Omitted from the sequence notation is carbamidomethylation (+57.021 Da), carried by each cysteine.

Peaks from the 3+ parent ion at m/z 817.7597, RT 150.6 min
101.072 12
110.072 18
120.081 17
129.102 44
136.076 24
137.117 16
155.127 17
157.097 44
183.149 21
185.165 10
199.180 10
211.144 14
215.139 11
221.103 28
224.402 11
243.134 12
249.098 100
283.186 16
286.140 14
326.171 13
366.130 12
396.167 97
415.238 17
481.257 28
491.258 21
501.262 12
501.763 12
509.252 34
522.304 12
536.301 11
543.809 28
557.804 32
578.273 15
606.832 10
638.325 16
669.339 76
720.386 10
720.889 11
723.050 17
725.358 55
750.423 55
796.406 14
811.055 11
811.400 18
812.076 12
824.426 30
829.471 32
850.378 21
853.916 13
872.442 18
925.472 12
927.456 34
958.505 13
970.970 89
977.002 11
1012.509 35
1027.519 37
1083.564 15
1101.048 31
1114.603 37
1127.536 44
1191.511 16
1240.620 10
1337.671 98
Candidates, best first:
1) [Carbamyl]-LEPHKPQQIPIDSTVSFGASTR 99%
Modifications: carbamylation on the N-terminus; Mass error: +0.8 ppm; Matched intensity: 41%; Bond coverage: 12 of 21; Protein's organism: Homo sapiens; Precursor neutral mass: 2450.257 Da
Fragment ions: 101.072 imm(Q), 110.072 imm(H), 120.081 imm(F), 129.102 a1, 157.097 b1, 286.140 b2, 326.171 int PID, 491.258 y5, 501.262 b8^2+, 501.763 b8^2+ 13C, 557.804 b9^2+, 638.325 y6, 669.339 y13^2+, 720.386 b12^2+, 720.889 b12^2+ 13C, 725.358 y7, 824.426 y8, 925.472 y9, 1012.509 y10, 1083.564 y20^2+, 1114.603 b9, 1127.536 y11, 1240.620 y12, 1337.671 y13

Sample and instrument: The sample was sourced from Homo sapiens. Sample details: material: cells; strain: 143B.TK- and its rho0 derivative (mixed); method: SILAC labelling, Q Exactive; silac mix: rho0 cells versus parental 143B.TK- cells. The proteins were cleaved with trypsin. Acquired with HCD fragmentation.